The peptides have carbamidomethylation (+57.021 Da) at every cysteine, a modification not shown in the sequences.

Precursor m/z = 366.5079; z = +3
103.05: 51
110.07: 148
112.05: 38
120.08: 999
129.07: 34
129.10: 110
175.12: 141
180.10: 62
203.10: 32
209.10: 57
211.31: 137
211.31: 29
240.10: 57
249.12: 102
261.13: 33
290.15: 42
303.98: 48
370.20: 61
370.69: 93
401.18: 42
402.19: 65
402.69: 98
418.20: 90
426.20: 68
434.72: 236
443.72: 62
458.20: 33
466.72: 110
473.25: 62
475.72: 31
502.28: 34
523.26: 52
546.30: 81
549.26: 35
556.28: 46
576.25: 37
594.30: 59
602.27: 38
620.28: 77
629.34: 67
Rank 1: FEQM[Oxidation]KQDR [very strong, 99%]
Chemical formula: C45H72N14O16S | Precursor error: +4.3 ppm | Backbone bonds with an ion: 5 of 7 | Protein match: Polyadenylate-binding protein 1 (Pabpc1, P29341) | Protein's organism: Mus musculus | Precursor neutral mass: 1096.502 Da
Fragment matches: [(120.08, "immonium F"), (175.12, "y1"), (249.12, "a2"), (290.15, "y2"), (401.18, "y3-NH3"), (402.19, "y6-H2O^2"), (402.69, "y6-NH3^2"), (418.20, "y3"), (443.72, "y7-CH4SO^2"), (466.72, "y7-H2O^2"), (475.72, "y7^2"), (546.30, "y4"), (629.34, "y5-CH4SO")]

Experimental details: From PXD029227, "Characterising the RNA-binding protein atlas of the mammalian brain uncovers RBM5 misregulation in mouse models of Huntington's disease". The biological source of the sample is Mus musculus. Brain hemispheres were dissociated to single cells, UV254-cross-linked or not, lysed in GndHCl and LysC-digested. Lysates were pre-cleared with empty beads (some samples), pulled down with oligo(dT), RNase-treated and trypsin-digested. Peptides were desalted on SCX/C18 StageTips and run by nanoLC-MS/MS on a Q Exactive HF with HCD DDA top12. The proteins underwent trypsin digestion. The experiment used HCD for fragmentation.